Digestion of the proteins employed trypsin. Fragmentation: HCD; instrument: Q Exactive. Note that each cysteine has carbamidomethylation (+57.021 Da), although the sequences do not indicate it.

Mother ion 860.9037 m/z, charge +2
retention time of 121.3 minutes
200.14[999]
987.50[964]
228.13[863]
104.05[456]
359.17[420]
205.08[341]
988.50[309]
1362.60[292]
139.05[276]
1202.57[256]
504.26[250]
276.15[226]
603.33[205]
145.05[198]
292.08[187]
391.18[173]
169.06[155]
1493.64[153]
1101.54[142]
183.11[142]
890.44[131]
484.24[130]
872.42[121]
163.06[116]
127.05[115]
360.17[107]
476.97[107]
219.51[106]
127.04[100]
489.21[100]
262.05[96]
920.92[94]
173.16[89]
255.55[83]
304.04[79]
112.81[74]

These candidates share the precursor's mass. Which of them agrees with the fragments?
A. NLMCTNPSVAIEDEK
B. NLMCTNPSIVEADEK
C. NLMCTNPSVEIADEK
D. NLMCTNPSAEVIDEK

Candidate D, NLMCTNPSAEVIDEK. Matches among the b and y ions: 10 for A, 10 for B, 10 for C and 12 for D.

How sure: 90%
Fragment annotation:
a2 200.14
y9 987.50
b2 228.13
immonium M 104.05
b3 359.17
y12 1362.60
y11 1202.57
y4 504.26
y2 276.15
y5 603.33
int MC 292.08
y3 391.18
y13 1493.64
y10 1101.54
y8 890.44
int PSAEV 484.24
y8-H2O 872.42